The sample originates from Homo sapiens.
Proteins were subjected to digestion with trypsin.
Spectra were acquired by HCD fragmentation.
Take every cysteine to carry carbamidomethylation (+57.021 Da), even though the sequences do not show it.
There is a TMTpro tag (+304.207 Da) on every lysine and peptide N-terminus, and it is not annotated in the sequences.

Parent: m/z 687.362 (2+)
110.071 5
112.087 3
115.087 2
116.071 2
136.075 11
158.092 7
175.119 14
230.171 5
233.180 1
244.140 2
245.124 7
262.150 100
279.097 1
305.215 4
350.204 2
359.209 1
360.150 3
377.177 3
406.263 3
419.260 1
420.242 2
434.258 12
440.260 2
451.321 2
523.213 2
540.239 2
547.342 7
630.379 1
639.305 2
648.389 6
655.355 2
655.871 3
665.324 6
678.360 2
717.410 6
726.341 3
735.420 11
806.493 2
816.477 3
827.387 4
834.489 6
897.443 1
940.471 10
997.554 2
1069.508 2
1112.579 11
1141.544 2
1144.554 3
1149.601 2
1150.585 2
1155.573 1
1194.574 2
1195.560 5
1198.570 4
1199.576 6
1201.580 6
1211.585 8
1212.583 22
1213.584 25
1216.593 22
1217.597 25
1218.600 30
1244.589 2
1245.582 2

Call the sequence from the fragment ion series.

The neutral mass of the precursor (m/z 687.362, 2+) is 1372.709 Da.

Starting from water plus a proton (19.018), the y series reads from the C-terminus:
y1 175.119: +156.101 = R
y2 262.150: +87.031 = S
y3 377.177: +115.027 = D
y4 540.239: +163.062 = Y
y5 639.305: +99.066 = V
y6 726.341: +87.036 = S
y7 827.387: +101.046 = T
y8 940.471: +113.084 = L/I
Remainder from the last y ion to MH+: 433.25 = E with the terminal +304.21

b series read N-terminus first; origin at a proton (1.007):
b1 434.258: +433.251 = E with the terminal +304.21
b2 547.342: +113.084 = L/I
b3 648.389: +101.047 = T
b4 735.420: +87.031 = S
b5 834.489: +99.069 = V
b6 997.554: +163.065 = Y
b7 1112.579: +115.025 = D
Whole peptide (MH+, less water) minus the last b ion: 243.13 = maybe R + S; order not shown

Match: ELTSVYDSR, calculated mass 1372.716 Da. The steps do not tell L from I, so the letters chosen there are not shown by the ladders.

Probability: 0.90
Fragment ions: {"imm. R-17": 112.087, "imm. Y": 136.075, "y1-17": 158.092, "y1": 175.119, "y2-18": 244.140, "y2-17": 245.124, "y2": 262.150, "internal YD": 279.097, "cleaved tag": 305.215, "y3-17": 360.150, "y3": 377.177, "a1": 406.263, "b1": 434.258, "y4-17": 523.213, "y4": 540.239, "b2": 547.342, "b3-18": 630.379, "y5": 639.305, "b3": 648.389, "precursor-18^2": 678.360, "b4-18": 717.410, "y6": 726.341, "b4": 735.420, "a5": 806.493, "b5-18": 816.477, "y7": 827.387, "b5": 834.489, "y8": 940.471, "b6": 997.554, "b7": 1112.579}